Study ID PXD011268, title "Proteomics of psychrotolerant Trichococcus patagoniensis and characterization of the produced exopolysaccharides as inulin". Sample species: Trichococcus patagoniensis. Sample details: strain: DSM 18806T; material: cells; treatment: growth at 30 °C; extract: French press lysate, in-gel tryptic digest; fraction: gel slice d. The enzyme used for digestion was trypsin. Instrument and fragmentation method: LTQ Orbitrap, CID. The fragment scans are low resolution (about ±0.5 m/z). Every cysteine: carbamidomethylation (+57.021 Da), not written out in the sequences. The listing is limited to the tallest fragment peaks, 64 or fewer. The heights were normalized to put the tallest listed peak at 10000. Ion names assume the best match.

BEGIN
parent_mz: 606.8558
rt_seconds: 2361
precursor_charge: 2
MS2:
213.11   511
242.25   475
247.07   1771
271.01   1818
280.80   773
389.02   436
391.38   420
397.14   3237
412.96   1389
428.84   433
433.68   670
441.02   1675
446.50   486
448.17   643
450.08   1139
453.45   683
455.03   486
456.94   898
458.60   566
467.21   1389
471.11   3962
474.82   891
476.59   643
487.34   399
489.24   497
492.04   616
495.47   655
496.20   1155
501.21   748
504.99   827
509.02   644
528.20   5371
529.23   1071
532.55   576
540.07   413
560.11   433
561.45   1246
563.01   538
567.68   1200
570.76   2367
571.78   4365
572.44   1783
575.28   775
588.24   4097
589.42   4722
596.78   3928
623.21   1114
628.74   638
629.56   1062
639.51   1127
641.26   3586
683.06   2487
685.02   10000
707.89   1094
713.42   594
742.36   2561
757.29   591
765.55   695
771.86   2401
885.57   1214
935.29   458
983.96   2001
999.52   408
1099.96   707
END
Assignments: 471.11: y4, 528.20: y5 +G, 641.26: y6 +L, 885.57: y8 +LM, 441.02: b4, 572.44: b5 +M, 742.36: b7 +LG, 529.23: y5 iso1
Potential peptides:
1. IDVLMLGPQVK - 99%
Mods: none
Chemical formula: C55H97N13O15S
Explained intensity: 22%
Backbone bonds with an ion: 5 of 10
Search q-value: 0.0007
Measured neutral mass: 1211.697 Da